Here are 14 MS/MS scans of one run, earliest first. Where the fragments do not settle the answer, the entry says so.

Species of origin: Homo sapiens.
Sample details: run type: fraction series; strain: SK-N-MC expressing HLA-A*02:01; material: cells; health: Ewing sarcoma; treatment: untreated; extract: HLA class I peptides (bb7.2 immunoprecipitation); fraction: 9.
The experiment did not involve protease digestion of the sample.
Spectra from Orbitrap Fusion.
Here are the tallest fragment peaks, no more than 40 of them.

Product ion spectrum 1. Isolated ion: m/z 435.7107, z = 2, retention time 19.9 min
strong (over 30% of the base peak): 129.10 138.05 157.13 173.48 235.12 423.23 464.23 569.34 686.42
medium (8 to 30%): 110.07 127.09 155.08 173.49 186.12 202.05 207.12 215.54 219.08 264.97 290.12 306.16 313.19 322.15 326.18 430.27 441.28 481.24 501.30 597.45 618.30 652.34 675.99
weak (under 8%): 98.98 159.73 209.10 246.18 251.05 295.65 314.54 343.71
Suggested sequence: unassigned

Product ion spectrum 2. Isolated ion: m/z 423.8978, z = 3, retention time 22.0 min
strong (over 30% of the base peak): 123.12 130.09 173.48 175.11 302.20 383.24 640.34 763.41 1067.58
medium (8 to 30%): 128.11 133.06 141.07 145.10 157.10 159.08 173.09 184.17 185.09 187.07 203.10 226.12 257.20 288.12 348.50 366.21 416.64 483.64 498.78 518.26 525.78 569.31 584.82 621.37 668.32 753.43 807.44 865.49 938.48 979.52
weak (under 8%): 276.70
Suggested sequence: unknown

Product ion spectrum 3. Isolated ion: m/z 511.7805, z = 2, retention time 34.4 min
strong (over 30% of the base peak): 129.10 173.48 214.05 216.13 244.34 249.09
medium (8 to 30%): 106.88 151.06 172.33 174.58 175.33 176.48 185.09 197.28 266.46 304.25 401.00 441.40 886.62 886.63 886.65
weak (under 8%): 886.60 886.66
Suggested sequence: unidentified

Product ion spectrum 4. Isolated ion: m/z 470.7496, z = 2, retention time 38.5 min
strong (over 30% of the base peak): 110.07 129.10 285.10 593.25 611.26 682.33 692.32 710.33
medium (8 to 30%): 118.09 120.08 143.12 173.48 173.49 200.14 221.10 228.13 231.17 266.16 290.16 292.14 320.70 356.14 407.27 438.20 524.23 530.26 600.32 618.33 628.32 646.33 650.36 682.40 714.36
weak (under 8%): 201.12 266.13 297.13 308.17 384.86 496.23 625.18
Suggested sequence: HM(+15.99)APASVLV
Certainty: very high
Labelled peaks: y1+ at 118.09, y2+ at 231.17, b2+ at 285.10, b3+ at 356.14, b5+ at 524.23, b6+ at 611.26, b7+ at 710.33, b2-CH4SO+ at 221.10, b3-CH4SO+ at 292.14, b6-H2O+ at 593.25, b6-H2O++ at 297.13, b7-CH4SO+ at 646.33, b7-H2O+ at 692.32, a5+ at 496.23, a7+ at 682.33, H immonium at 110.07

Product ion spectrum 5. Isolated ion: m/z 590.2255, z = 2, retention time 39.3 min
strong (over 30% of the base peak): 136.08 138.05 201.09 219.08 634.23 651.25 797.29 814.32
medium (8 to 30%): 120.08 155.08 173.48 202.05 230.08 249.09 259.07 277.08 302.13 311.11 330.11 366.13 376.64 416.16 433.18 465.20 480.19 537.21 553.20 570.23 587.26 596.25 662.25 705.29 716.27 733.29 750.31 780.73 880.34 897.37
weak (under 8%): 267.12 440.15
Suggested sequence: unidentified

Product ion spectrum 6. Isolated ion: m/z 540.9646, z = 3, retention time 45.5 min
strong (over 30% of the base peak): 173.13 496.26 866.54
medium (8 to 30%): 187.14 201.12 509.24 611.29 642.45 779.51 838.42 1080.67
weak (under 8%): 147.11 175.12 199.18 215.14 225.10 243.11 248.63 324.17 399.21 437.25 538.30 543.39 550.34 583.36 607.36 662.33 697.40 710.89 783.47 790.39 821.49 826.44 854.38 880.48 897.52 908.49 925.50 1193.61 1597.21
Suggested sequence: none found

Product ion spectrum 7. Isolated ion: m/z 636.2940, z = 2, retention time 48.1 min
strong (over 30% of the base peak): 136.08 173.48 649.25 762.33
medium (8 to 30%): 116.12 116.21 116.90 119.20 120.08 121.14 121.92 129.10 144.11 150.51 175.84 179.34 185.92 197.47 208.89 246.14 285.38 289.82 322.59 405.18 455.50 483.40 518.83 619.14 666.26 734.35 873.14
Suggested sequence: KM(+15.99)EEDIYTNL
Certainty: high
Labelled peaks: y2+ at 246.14, b3+ at 405.18, b5+ at 649.25, b6+ at 762.33, Y immonium at 136.08

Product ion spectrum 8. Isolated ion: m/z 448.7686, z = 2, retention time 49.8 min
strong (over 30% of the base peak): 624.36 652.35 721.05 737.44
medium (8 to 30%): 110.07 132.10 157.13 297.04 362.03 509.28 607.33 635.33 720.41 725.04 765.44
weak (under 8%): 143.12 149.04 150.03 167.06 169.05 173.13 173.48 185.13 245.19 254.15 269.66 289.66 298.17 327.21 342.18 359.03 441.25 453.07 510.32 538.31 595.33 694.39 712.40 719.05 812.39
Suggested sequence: RLGPNGGLL
Certainty: high
Labelled peaks: y1+ at 132.10, y2+ at 245.19, b3+ at 327.21, b5+ at 538.31, b5++ at 269.66, b6+ at 595.33, b6++ at 298.17, b7+ at 652.35, b8+ at 765.44, b6-NH3++ at 289.66, b7-NH3+ at 635.33, a5+ at 510.32, a7+ at 624.36, a8+ at 737.44, internal NGGL at 342.18

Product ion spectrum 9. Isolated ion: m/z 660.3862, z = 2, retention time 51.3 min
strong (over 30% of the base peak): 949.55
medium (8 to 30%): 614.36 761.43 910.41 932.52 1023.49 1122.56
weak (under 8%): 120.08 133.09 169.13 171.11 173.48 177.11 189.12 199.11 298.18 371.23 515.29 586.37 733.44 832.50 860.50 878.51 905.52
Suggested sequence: unassigned

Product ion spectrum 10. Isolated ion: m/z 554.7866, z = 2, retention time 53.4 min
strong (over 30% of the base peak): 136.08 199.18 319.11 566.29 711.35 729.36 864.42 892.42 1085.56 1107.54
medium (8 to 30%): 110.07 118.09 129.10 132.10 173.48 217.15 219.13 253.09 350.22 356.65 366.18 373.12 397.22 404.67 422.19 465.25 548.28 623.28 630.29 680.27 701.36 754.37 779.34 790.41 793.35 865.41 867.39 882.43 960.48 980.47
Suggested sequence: VLHDTYYVV
Certainty: high
Labelled peaks: y1+ at 118.09, y2+ at 217.15, b3+ at 350.22, b4+ at 465.25, b5+ at 566.29, b6+ at 729.36, b7+ at 892.42, b5-H2O+ at 548.28, b6-H2O+ at 711.35, a6+ at 701.36, a7+ at 864.42, internal HD at 253.09, internal LHD at 366.18, H immonium at 110.07, Y immonium at 136.08

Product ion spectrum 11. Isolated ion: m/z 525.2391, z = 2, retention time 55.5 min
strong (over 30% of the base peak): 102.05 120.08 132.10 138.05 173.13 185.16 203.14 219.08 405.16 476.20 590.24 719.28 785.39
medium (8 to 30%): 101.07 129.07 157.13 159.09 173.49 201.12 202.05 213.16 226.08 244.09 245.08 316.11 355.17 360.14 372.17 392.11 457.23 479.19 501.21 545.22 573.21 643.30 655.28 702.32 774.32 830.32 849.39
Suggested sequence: AM(+15.99)WANEQAL
Certainty: very high
Labelled peaks: y1+ at 132.10, y2+ at 203.14, b2+ at 219.08, b3+ at 405.16, b4+ at 476.20, b5+ at 590.24, b6+ at 719.28, b5-NH3+ at 573.21, b6-CH4SO+ at 655.28, b7-NH3+ at 830.32, internal NE-H2O at 226.08, internal NE at 244.09, internal WAN at 372.17, internal WANE at 501.21, Q immonium at 101.07, E immonium at 102.05, W immonium at 159.09

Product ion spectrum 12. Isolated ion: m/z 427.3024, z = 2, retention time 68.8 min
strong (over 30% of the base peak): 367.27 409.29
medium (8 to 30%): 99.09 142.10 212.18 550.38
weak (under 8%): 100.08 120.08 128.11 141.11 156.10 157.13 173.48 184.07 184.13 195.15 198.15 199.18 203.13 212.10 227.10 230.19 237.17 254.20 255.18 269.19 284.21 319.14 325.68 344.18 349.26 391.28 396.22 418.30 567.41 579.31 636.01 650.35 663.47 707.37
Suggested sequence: no confident match

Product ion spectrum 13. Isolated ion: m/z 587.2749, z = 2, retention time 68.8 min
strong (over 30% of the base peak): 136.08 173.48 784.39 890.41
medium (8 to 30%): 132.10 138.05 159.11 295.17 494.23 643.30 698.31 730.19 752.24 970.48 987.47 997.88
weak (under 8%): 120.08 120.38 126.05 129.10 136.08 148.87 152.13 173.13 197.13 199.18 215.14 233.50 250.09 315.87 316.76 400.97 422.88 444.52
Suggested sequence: none found

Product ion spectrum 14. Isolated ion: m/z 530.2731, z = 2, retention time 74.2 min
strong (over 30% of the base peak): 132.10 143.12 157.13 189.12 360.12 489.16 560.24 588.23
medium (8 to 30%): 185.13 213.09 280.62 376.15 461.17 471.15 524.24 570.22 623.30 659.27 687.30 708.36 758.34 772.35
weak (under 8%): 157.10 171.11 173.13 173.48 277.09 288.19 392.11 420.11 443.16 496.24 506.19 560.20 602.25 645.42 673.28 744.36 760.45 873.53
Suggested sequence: unidentified